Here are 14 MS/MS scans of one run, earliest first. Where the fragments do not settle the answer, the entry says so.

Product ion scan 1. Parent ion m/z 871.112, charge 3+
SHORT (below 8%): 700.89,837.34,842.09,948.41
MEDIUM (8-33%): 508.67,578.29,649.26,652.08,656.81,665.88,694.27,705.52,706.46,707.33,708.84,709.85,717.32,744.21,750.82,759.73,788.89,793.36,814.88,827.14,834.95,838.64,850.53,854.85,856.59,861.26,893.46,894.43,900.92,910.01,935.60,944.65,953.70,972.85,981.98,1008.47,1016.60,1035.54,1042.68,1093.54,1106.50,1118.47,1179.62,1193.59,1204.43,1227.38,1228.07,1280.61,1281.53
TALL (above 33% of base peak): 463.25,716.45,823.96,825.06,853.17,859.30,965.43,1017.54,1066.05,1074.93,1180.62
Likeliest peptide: [TMT6plex]-SSSIIGSSSASHTSQATSGAN[Deamidated]SK[TMT6plex] (confidence 99%)
Chemical formula: C100[13C]8H181N29[15N]2O43; Calculated monoisotopic mass: 2610.3139 Da
Assignments:
y2	463.25
y3	578.29
y4	649.26
b12-H2O 2+	656.81
b12 2+	665.88
y12-H2O 2+	700.89
y5	706.46
y12 2+	709.85
b13 2+	716.45
b14-H2O 2+	750.82
y14 2+	788.89
y6	793.36
b15-H2O 2+	814.88
b15 2+	823.96
b16-H2O 2+	850.53
b16 2+	859.30
y7	894.43
b17-H2O 2+	900.92
b17 2+	910.01
b18 2+	953.70
y8	965.43
b19 2+	981.98
b20-H2O 2+	1008.47
b20 2+ or b9-H2O	1017.54
b9	1035.54
b21-H2O 2+	1066.05
b21 2+	1074.93
y9	1093.54
b10	1106.50
b22 2+	1118.47
y10	1180.62
b11	1193.59

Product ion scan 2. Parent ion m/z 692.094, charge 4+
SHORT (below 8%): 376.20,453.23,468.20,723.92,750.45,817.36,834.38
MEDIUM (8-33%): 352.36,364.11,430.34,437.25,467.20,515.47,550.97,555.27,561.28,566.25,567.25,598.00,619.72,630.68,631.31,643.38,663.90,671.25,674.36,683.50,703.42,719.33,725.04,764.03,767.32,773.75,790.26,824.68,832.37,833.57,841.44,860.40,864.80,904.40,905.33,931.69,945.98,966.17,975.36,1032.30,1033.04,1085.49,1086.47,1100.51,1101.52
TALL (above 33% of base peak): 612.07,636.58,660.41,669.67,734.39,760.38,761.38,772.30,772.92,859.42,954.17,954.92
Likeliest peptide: [TMT6plex]-SISNEVPEHPC[Carbamidomethyl]VSPVSNHVYER (confidence 99%)
Chemical formula: C116[13C]4H186N33[15N]O39S; Calculated monoisotopic mass: 2764.3442 Da
Assignments:
y5 2+	352.36
b2 or b6 2+	430.34
y3	467.20
y3 iso1	468.20
y9 2+	550.97
y4	566.25
y4 iso1	567.25
b9 2+	612.07
b4	631.31
y16 3+	636.58
b10 2+	660.41
y17 3+	669.67
y5	703.42
y12 2+	723.92
b18 3+	734.39
y19 3+	750.45
b5	760.38
b5 iso1	761.38
y13 2+	772.30
y6	817.36
b13 2+	833.57
b6	859.42
b6 iso1	860.40
y7	904.40
b15 2+	931.69
y16 2+	954.17
b17 2+	1032.30
b8	1085.49
b8 iso1	1086.47
y9	1100.51
y9 iso1	1101.52

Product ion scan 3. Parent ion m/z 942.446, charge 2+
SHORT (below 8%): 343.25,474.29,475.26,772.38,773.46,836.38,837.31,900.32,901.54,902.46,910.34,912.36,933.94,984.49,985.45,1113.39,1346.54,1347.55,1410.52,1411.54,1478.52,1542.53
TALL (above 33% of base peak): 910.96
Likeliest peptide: [TMT6plex]-LMPSNPDSGM[Oxidation]YSPSR (confidence 85%)
Chemical formula: C76[13C]4H127N20[15N]O27S2; Calculated monoisotopic mass: 1882.8756 Da
Assignments:
b1	343.25
b2	474.29
b2 iso1	475.26
b5	772.38
y8	900.32
b7	984.49
y13	1410.52

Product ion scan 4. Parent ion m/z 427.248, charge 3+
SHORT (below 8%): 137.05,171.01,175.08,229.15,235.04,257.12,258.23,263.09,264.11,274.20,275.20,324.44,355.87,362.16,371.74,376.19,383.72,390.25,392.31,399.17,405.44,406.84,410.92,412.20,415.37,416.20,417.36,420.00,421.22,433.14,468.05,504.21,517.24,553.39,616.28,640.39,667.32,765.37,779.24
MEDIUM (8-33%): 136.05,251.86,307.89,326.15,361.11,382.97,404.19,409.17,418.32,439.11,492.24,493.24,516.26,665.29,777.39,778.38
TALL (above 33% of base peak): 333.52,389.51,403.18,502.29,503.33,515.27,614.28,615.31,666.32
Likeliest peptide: [TMT6plex]-EGVVYVEVR picked at isotope +1 (confidence 99%)
Chemical formula: C55[13C]4H96N13[15N]O17; Calculated monoisotopic mass: 1277.7182 Da
Assignments:
immonium Y	136.05
y1	175.08
y4 2+	251.86
y2-NH3	257.12
y2	274.20
b4 2+	307.89
y5 2+	333.52
y6 2+	382.97
b5 2+	389.51
y3	403.18
b6 2+	439.11
y4	502.29
b3	515.27
b4	614.28
y5	665.29
b5	777.39

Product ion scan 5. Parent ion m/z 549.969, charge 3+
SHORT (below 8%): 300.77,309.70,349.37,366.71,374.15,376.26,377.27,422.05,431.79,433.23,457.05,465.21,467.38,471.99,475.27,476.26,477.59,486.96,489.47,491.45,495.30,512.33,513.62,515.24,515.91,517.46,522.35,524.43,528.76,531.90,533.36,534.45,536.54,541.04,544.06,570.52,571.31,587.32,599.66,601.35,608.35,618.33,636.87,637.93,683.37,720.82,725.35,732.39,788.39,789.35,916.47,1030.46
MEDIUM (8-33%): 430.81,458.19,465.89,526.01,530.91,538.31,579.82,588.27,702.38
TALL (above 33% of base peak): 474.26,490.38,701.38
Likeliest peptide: VFENQEVQAIGGK[TMT6plex] (confidence 45%)
Assignments:
y2	433.23
y3	490.38
y3 iso1	491.45
y8 2+	515.91
b10 2+ or y9 2+	579.82
b5-NH3	601.35
b11 2+	608.35
b5	618.33
y11 2+	701.38

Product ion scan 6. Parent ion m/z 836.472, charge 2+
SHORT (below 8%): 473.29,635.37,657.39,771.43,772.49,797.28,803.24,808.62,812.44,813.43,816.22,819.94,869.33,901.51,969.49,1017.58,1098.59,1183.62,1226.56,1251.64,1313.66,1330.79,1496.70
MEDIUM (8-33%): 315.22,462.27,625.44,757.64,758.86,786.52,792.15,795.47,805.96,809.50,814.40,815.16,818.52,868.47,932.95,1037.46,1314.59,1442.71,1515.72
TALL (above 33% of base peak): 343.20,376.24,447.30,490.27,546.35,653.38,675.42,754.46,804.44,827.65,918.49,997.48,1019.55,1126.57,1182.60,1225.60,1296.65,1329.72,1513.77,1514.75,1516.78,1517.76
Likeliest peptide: [TMT6plex]-LFYTNEEVAK[TMT6plex] (confidence 99%)
Chemical formula: C72[13C]8H124N14[15N]2O22; Calculated monoisotopic mass: 1670.9285 Da
Assignments:
a1	315.22
b1	343.20
y1	376.24
y2	447.30
a2	462.27
b2-NH3	473.29
b2	490.27
y3	546.35
a3	625.44
b3-H2O	635.37
b3	653.38
y4-H2O	657.39
y4	675.42
b4	754.46
y5-H2O	786.52
y5	804.44
precursor-H2O 2+	827.65
b5	868.47
b5 iso1	869.33
y6-NH3	901.51
y6	918.49
a6	969.49
b6	997.48
y7	1019.55
a7	1098.59
b7	1126.57
y8	1182.60
y8 iso1	1183.62
b8	1225.60
b8 iso1	1226.56
b9	1296.65
y9	1329.72
y9 iso1	1330.79

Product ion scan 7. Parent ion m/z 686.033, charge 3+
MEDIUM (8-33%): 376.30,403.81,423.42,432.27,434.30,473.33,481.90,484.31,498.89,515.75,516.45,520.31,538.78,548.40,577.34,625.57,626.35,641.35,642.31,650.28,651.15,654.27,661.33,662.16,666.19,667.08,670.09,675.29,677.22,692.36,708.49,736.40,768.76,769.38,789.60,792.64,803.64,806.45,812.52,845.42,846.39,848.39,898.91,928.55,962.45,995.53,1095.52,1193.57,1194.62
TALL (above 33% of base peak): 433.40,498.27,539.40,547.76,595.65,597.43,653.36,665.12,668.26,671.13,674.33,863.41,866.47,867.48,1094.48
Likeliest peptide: [TMT6plex]-FGSNVNFVVGNN[Deamidated]GSGK[TMT6plex] (confidence 99%)
Chemical formula: C85[13C]8H144N22[15N]2O28; Calculated monoisotopic mass: 2055.0791 Da
Assignments:
y1	376.30
y6 2+	403.81
y7 2+	432.27
y2	433.40
y8 2+	481.90
y3	520.31
b8-H2O 2+	538.78
b8 2+	547.76
y4	577.34
b9 2+	597.43
y11 2+	662.16
y5	692.36
b13 2+	769.38
y6	806.45
y7-H2O	845.42
y7-NH3	846.39
b6	848.39
y7	863.41
y8	962.45
b7	995.53
b8	1094.48
b8 iso1	1095.52
b9	1193.57
b9 iso1	1194.62

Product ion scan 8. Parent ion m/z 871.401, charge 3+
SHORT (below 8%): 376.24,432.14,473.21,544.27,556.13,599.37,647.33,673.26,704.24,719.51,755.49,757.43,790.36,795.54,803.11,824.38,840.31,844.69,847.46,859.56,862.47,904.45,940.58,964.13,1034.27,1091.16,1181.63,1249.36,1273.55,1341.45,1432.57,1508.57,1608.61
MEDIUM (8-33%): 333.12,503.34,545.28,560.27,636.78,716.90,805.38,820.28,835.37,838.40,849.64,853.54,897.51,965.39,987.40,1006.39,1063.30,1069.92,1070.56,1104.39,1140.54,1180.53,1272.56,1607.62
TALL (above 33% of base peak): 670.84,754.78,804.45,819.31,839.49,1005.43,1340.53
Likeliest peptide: [TMT6plex]-EWPYC[Carbamidomethyl]SQC[Carbamidomethyl]PAVWN[Deamidated]GSGAVSAR (confidence 99%)
Chemical formula: C111[13C]4H167N30[15N]O35S2; Calculated monoisotopic mass: 2611.1787 Da
Assignments:
y3	333.12
y4	432.14
y5 or y10 2+	503.34
b2	545.28
y6	560.27
y13 2+	636.78
y7	647.33
b8 2+	670.84
y8	704.24
y14 2+	716.90
b10 2+	754.78
b11-H2O 2+	795.54
b11 2+	804.45
y9	819.31
y9 iso1	820.28
y16 2+	824.38
b12 2+	897.51
y17 2+	904.45
b5	965.39
y10-H2O	987.40
y10	1005.43
y10 iso1	1006.39
b17 2+	1091.16
y11	1104.39
b18 2+	1140.54
b7	1180.53
b7 iso1	1181.63
y13	1272.56
y13 iso1	1273.55
b8	1340.53
b8 iso1	1341.45
y14	1432.57
b10	1508.57
b11	1607.62
b11 iso1	1608.61

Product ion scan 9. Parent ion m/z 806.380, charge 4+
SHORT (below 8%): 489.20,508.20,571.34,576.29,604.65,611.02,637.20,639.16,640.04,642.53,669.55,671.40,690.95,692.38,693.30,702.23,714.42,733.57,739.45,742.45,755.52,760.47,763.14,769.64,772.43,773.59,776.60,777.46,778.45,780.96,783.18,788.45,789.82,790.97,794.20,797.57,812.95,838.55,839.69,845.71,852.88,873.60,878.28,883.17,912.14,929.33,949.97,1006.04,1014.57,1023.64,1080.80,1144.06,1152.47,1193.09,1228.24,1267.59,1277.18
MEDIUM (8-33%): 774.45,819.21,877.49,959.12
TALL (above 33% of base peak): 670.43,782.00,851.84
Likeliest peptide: [TMT6plex]-VQGGVPAGS[Phospho]DEYEDEC[Carbamidomethyl]PHLIALSSLNR (confidence 90%)
Chemical formula: C131[13C]4H214N36[15N]O50PS; Calculated monoisotopic mass: 3221.4903 Da
Assignments:
y4	489.20
b4	571.34
y5	576.29
b5	670.43
y13 2+	755.52
y7	760.47
precursor-H3PO4 4+	782.00
y14 2+	812.95
y22-H3PO4 3+ or y21 3+	819.21
b7	838.55
y22 3+	851.84
y15 2+ or b8-H2O	877.49
y16 2+	959.12
y17 2+	1023.64
y20-H3PO4 2+	1144.06
y20 2+	1193.09
y22 2+	1277.18

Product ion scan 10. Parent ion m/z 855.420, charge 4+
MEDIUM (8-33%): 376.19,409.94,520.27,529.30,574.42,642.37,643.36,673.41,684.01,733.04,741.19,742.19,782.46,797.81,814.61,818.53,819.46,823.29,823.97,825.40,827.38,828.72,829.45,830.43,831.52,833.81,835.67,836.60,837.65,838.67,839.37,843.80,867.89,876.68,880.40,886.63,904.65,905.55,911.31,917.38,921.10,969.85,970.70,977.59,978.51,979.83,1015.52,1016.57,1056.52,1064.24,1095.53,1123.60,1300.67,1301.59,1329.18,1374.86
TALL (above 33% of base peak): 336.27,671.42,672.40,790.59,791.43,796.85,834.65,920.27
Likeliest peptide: [TMT6plex]-EVAISTFSSSNQVSC[Carbamidomethyl]PLC[Carbamidomethyl]DQC[Carbamidomethyl]FPPTK[TMT6plex] picked at isotope +1 (confidence 98%)
Chemical formula: C141[13C]8H235N35[15N]2O48S3; Calculated monoisotopic mass: 3416.6456 Da
Assignments:
y4 2+	336.27
y1	376.19
y5 2+	409.94
b3	529.30
y3	574.42
b4	642.37
y4	671.42
y4 iso1	672.40
b12 2+	741.19
b13 2+	790.59
y11 2+	796.85
y5	818.53
y5 iso1	819.46
b14 2+	833.81
y12 2+	876.68
y13 2+	920.27
y14 2+	969.85
b7	977.59
b21 2+	1300.67

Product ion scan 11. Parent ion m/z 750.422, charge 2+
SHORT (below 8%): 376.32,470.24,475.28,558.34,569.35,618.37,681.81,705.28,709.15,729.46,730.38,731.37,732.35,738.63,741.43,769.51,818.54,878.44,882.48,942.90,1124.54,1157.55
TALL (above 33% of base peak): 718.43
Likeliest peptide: [TMT6plex]-LC[Carbamidomethyl]DLFM[Oxidation]VK[TMT6plex] (confidence 90%)
Chemical formula: C62[13C]8H116N12[15N]2O17S2; Calculated monoisotopic mass: 1498.8293 Da
Assignments:
y1	376.32
b3	618.37
precursor-H2O 2+	741.43
b5	878.44
y5	882.48
b7	1124.54

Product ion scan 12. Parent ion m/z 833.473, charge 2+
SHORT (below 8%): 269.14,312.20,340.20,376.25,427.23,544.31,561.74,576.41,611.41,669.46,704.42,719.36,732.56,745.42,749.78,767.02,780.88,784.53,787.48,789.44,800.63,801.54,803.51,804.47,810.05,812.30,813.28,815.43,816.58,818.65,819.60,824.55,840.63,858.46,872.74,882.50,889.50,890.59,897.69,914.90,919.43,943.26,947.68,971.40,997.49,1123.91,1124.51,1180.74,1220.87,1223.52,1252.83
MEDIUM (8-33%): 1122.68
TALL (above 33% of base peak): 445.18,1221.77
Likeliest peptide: [TMT6plex]-NVLLDPQLVPGGGAS (confidence 90%)
Chemical formula: C71[13C]4H125N18[15N]O23; Calculated monoisotopic mass: 1664.9300 Da
Assignments:
y6-H2O	427.23
y6	445.18
y7	544.31
b4	669.46
b5	784.53
y10	882.50
y11	997.49
b8	1122.68
b9	1221.77

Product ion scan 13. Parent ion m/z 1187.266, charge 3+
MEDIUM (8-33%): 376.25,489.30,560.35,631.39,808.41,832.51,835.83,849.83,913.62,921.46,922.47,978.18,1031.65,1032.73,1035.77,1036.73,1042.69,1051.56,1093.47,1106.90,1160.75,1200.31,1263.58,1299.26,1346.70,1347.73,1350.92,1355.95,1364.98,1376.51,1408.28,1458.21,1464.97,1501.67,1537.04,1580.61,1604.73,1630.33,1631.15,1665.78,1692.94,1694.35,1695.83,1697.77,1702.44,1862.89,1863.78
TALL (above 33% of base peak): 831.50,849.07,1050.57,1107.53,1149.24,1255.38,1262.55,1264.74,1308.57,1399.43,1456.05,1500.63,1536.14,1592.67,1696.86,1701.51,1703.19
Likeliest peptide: [TMT6plex]-GLSASYLEPDRYDEEEEGEESISLAAIK[TMT6plex] picked at isotope +1 (confidence 99%)
Chemical formula: C149[13C]8H246N34[15N]2O57; Calculated monoisotopic mass: 3557.7667 Da
Assignments:
y1	376.25
y2	489.30
y3	560.35
y4	631.39
b6	808.41
y6	831.50
y6 iso1	832.51
b13 2+	849.07
b14 2+	913.62
b7	921.46
b7 iso1	922.47
b15 2+	978.18
y8	1031.65
y8 iso1	1032.73
b16 2+	1042.69
b8	1050.57
b8 iso1	1051.56
b17 2+	1106.90
y18 2+	1149.24
y9	1160.75
b19 2+	1200.31
y20 2+	1255.38
b10	1262.55
b10 iso1	1263.58
b20 2+	1264.74
b21-H2O 2+	1299.26
b21 2+	1308.57
y11	1346.70
y11 iso1	1347.73
b22 2+	1364.98
y22 2+	1376.51
b23 2+	1408.28
b24 2+	1464.97
b25 2+	1500.63
b26 2+	1536.14
y26 2+	1580.61
b27 2+	1592.67
y13	1604.73
b13	1696.86
b13 iso1	1697.77
y15	1862.89
y15 iso1	1863.78

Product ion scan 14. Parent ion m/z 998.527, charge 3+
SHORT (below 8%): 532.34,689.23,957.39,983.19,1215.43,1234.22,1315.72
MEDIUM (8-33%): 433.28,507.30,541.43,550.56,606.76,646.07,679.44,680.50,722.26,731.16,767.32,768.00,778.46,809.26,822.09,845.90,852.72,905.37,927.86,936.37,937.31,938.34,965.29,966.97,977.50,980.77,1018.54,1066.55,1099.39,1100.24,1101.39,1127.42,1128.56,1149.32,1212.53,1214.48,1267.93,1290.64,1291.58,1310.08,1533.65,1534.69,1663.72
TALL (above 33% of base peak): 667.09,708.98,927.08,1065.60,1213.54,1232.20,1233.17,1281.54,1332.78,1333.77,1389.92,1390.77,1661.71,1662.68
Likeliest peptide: [TMT6plex]-YGGPPPDS[Formyl]VYSGVQPGIGTEVFVGK[TMT6plex] (confidence 65%); alternatively [TMT6plex]-YGGPPPDSVYS[Formyl]GVQPGIGTEVFVGK[TMT6plex] (confidence 15%)
The fragments leave the site open.
Assignments (top candidate):
y2	433.28
b3	507.30
y3	532.34
y11 2+	667.09
y4	679.44
b11 2+	689.23
b12-H2O 2+	708.98
y12 2+	731.16
b13 2+	767.32
y5	778.46
y14 2+	809.26
y15 2+	852.72
b17 2+	965.29
y8	1065.60
y8 iso1	1066.55
b9	1127.42
b23 2+	1281.54
b10	1290.64
b24 2+	1310.08
y11-NH3	1315.72
y11	1332.78
y11 iso1	1333.77
b13	1533.65
b13 iso1	1534.69
b14	1661.71

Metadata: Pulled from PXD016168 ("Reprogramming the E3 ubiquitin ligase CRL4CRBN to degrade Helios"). Organism of origin: Homo sapiens. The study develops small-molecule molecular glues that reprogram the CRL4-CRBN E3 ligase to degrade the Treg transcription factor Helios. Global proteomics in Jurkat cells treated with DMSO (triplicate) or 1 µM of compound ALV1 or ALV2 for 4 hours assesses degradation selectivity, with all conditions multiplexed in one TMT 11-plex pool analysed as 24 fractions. Digested with trypsin. Note that the data were acquired on Orbitrap Fusion Lumos with CID fragmentation. Expect fragment mass errors of up to 0.5 m/z.